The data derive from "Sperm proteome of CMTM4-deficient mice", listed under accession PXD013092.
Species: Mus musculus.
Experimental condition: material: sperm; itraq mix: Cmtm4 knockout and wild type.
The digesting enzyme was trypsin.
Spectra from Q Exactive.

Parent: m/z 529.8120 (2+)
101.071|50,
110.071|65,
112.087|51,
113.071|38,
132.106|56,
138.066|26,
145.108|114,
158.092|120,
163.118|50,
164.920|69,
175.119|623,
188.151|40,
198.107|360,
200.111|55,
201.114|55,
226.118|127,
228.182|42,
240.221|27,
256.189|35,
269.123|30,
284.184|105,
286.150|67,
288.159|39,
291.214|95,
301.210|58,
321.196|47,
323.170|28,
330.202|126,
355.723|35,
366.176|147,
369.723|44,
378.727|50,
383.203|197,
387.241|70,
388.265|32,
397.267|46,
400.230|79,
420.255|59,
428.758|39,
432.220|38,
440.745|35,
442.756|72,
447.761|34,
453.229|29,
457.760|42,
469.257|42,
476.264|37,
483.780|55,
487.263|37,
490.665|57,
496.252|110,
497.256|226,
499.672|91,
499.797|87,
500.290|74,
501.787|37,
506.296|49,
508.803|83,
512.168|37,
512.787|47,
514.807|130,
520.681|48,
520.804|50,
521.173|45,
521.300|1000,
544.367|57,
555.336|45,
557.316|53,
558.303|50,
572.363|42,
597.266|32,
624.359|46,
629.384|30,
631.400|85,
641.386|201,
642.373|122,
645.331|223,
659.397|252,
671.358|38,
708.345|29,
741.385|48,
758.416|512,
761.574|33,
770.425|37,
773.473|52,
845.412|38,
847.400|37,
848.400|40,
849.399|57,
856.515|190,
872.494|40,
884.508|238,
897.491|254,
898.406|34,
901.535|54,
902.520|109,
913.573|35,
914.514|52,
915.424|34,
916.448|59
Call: (+144.10)-RISASPQR
Confidence in the match: confident
PTMs: an iTRAQ 4-plex tag on the N-terminus; Matched intensity: 55%; Residues whose order the peaks leave open: none
Fragment matches:
101.071 → imm Q
112.087 → imm R-NH3
145.108 → intact tag
158.092 → y1-NH3+
175.119 → y1+
226.118 → int(PQ)
286.150 → y2-NH3+
301.210 → b1+
321.196 → b5-H2O++
323.170 → y6++
330.202 → b5++
369.723 → b6-H2O++
378.727 → b6++
383.203 → y3-NH3+
397.267 → b2-NH3+
400.230 → y3+
442.756 → b7++
469.257 → y4-H2O+
487.263 → y4+
520.804 → p-H2O++
521.300 → p-NH3++
544.367 → a4+
555.336 → b4-NH3+
558.303 → y5+
572.363 → b4+
631.400 → a5+
641.386 → b5-H2O+
642.373 → b5-NH3+
645.331 → y6+
659.397 → b5+
741.385 → y7-NH3+
758.416 → y7+
856.515 → a7+
884.508 → b7+